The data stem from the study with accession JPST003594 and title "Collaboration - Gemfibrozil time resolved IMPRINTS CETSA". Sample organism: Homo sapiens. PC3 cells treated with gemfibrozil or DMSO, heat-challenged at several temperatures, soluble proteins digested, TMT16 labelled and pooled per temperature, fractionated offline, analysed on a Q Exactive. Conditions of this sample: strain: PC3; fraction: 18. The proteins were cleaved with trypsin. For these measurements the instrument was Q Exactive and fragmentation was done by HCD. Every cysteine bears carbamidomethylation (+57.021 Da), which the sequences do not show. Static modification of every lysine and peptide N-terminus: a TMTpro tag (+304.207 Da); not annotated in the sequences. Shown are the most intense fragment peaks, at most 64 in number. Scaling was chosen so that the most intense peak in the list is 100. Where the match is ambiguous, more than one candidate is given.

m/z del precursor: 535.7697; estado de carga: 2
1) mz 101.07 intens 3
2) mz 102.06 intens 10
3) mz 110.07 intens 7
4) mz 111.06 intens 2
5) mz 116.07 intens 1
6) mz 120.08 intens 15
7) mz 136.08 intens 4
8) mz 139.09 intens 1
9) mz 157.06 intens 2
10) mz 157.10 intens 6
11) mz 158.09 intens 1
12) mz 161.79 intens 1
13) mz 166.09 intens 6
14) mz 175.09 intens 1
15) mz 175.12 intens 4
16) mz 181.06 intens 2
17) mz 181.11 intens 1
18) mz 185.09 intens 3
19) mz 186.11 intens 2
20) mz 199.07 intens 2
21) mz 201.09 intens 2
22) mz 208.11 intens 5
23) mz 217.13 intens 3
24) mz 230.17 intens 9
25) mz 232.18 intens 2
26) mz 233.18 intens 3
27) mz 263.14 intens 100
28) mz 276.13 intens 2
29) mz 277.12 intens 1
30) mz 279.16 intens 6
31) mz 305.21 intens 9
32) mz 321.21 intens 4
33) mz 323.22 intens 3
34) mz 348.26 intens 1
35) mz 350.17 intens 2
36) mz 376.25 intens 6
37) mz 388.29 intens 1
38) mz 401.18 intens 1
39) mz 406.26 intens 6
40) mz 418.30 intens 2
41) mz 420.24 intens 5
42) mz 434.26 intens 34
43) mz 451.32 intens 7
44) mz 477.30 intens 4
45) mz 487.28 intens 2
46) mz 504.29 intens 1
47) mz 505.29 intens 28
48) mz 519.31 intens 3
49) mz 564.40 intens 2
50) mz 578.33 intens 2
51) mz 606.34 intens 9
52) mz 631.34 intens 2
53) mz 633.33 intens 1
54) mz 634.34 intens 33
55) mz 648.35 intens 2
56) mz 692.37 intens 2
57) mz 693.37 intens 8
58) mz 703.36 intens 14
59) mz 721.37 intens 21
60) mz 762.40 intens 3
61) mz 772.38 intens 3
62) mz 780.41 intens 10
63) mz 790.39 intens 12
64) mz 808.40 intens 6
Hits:
- EAESSPF [98%]
PTMs: only the fixed ones
Molecular formula: C41[13C]7H72N8[15N]2O17
Calculated monoisotopic mass: 1069.5252 Da
Mass error: -0.4 ppm
Cleavages seen: 6 of 6
Observed mass: 1069.525 Da
Residues the ladder does not order: none
Fragment ions:
166.09: y1+
263.14: y2+
350.17: y3+
434.26: b1+
505.29: b2+
634.34: b3+
721.37: b4+
808.40: b5+
487.28: b2-H2O+
703.36: b4-H2O+
790.39: b5-H2O+
406.26: a1+
477.30: a2+
606.34: a3+
693.37: a4+
780.41: a5+
157.10: int. SP-CO
185.09: int. SP
201.09: int. AE
102.06: immonium E
120.08: immonium F
305.21: intact tag